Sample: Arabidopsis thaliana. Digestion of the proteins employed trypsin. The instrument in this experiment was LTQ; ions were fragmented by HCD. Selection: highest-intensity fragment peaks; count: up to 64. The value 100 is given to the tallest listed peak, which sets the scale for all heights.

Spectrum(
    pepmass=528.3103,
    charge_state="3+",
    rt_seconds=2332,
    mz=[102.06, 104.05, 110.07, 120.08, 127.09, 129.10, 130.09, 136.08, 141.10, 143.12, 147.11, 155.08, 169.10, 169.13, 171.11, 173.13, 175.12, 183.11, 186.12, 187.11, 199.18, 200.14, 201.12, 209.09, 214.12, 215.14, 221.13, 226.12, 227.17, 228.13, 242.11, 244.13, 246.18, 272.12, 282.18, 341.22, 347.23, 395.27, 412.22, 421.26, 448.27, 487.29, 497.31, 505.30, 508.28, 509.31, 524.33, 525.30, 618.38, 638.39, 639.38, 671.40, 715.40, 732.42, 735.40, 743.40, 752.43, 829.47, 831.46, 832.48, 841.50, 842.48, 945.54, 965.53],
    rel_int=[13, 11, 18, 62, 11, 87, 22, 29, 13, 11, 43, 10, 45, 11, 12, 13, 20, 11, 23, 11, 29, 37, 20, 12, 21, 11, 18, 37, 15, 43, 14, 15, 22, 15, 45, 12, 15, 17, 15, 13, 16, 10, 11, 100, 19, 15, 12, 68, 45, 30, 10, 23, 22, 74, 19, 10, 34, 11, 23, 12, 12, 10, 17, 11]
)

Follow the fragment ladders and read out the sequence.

At charge 3+, a precursor m/z of 528.3103 gives a neutral mass of 1581.909 Da.

Beginning at water plus a proton (19.018), read the y ions from the C-terminus:
y1 147.11: +128.09 = K
y2 246.18: +99.07 = V
y3 347.23: +101.05 = T
y4 448.27: +101.04 = T
y5 505.30: +57.03 = G
y6 618.38: +113.08 = L/I
y7 732.42: +114.04 = N
y9 945.54: +213.12 = a mass that would fit G + R, or N + V
Interval from the last y ion to the full peptide (MH+): 637.38 = residues not identified by this step

Starting from a proton (1.007), the b series reads from the N-terminus:
b2 244.13: +243.12 = a mass that would fit D + K, or R + S
b4 412.22: +168.09 = a mass that would fit A + P
b5 525.30: +113.08 = L/I
b6 638.39: +113.09 = L/I
b7 752.43: +114.04 = N
b9 965.53: +213.10 = a mass that would fit N + V

b 752.43 plus y 732.42 differs from the neutral mass plus two protons by 99.07 = V

So far the sequence reads [gap 243.12][gap 168.09]LLNVNLGTTVK, with masses in place of the unread parts. Each L may be isoleucine.

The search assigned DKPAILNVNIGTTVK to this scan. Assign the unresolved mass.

243.12 Da is DK, whose residues add up to 243.122.
168.09 Da is PA, whose residues add up to 168.090.
Peptide mass: 1581.909 Da (calculated).

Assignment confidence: confident, 99%
What each peak is: y5 at 505.30, y1-H2O at 129.10, y7 at 732.42, b5 at 525.30, int PAI at 282.18, int PA at 169.10, y6 at 618.38, y1 at 147.11, int LN at 228.13, int LN-CO at 200.14, b2-H2O at 226.12, b7 at 752.43, b6 at 638.39, int IL-CO at 199.18, int NV-CO at 186.12, y2 at 246.18, y7-NH3 at 715.40, y1-NH3 at 130.09, int NV at 214.12, int TV at 201.12, b5-NH3 at 508.28, b7-NH3 at 735.40, y9 at 945.54, int PAIL at 395.27, y4 at 448.27, b4 at 412.22, y3 at 347.23, int IL at 227.17, b2 at 244.13, int PAILN at 509.31, int PA-CO at 141.10, int TV-CO at 173.13, int IG at 171.11, a5 at 497.31, int TV-H2O at 183.11, b9 at 965.53, int IG-CO at 143.12, y5-H2O at 487.29